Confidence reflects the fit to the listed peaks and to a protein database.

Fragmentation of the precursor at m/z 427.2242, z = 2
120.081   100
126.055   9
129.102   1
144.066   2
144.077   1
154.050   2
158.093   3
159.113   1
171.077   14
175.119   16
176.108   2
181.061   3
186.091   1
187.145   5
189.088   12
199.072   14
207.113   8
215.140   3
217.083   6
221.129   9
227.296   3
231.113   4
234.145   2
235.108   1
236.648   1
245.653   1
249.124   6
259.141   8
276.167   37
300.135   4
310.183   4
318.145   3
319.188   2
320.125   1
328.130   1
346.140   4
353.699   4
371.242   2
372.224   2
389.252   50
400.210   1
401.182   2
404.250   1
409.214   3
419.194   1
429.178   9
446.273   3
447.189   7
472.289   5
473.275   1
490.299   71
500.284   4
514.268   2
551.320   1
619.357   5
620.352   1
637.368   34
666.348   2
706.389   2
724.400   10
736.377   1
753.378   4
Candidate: ESFTLTR
Estimated probability: 0.99
Monoisotopic mass: 852.4341 Da
Precursor mass error: -0.3 ppm
Bonds covered: 6 of 6
Order not shown by the fragments: none
Peak assignments:
ion	m/z
immonium F	120.081
y(4)	490.299
y(3)	389.252
y(2)	276.167
y(5)	637.368
y(1)	175.119
b(2)-H2O	199.072
a(2)	189.088
y(6)	724.400
internal FT-CO	221.129
y(2)-NH3	259.141
internal SF-CO	207.113
b(4)-H2O	447.189
internal FT	249.124
b(2)	217.083
y(4)-H2O	472.289
y(5)-H2O	619.357
internal TL-CO	187.145
y(5)-H2O++	310.183
y(6)-H2O++	353.699
b(3)-H2O	346.140
internal FT-H2O	231.113
internal TL	215.140
y(1)-NH3	158.093
y(5)++	319.188
y(6)-H2O	706.389
y(3)-NH3	372.224
y(3)-H2O	371.242
internal SF	235.108
y(4)-H2O++	236.648
y(4)++	245.653
y(4)-NH3	473.275

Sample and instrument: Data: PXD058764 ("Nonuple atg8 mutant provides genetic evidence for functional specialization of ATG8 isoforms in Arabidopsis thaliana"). Source species: Arabidopsis thaliana. Experimental condition: strain: Col-0; material: seedlings, 7-day-old; extract: streptavidin pull-down of biotinylated proteins, on-bead trypsin digest. Digestion: trypsin. Note that the data were acquired on Orbitrap Exploris 480 with HCD fragmentation.